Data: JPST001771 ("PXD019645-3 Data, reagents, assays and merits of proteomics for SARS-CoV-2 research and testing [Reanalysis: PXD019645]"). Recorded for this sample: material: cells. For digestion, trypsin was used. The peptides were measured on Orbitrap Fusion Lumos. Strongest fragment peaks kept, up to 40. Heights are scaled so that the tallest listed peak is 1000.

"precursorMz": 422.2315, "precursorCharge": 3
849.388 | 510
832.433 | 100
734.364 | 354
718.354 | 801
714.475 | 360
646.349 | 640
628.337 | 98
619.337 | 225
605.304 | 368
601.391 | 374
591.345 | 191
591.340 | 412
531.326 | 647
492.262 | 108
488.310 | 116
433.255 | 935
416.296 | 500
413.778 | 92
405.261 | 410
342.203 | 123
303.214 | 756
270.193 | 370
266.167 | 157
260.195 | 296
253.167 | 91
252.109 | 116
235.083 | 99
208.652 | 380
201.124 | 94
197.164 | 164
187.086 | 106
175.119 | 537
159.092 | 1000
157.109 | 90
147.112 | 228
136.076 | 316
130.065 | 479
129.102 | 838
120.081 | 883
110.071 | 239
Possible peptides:
- RLYWDDLKR	0.99
PTMs: none
Calculated mass: 1263.6724 Da
Error: +0.2 ppm
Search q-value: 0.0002
Measured neutral mass: 1263.673 Da
Residues the ladder does not order: R1-L2
Explained peaks: 136.076 is imm(Y), 157.109 is y1-H2O, 159.092 is imm(W), 175.119 is y1, 208.652 is y3++, 253.167 is b2-NH3, 266.167 is y4++, 270.193 is b2, 303.214 is y2, 405.261 is a3, 416.296 is y3, 433.255 is b3, 531.326 is y4, 591.340 is a4, 619.337 is b4, 628.337 is y5-H2O, 646.349 is y5, 734.364 is b5, 832.433 is y6, 849.388 is b6